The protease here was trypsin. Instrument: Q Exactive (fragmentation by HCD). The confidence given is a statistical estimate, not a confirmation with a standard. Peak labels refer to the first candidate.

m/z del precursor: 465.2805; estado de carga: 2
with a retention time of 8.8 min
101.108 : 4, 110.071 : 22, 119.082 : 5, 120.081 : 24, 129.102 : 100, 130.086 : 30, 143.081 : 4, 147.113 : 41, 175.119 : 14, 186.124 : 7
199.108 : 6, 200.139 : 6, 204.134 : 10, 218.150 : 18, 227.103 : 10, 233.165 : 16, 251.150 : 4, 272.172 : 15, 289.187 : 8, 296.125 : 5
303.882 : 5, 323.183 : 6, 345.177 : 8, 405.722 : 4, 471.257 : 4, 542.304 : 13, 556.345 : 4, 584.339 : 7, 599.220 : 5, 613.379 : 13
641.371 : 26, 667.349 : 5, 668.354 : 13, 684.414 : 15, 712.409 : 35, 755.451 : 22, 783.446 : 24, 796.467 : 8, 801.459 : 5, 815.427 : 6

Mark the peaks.
ion	m/z
y1	147.11
y2	218.15
y3	289.19
b5	542.30
b6	641.37
b7	712.41
b8	783.45
y1-H2O	129.10
y1-NH3	130.09
y2-H2O	200.14
a6	613.38
a7	684.41
a8	755.45
imm K	101.11

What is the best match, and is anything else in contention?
{"NRTIGVAAK": "99%"}

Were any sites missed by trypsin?
Cleavage was missed after R2, for a total of 1.

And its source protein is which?
Heat shock protein 105 kDa (HSPH1, Q92598), residues 45 to 53.

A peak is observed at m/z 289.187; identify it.
m/z 289.187 is assigned as y3, that is, the last 3 residues (AAK), charge 1+.

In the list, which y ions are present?
y1, y2 and y3.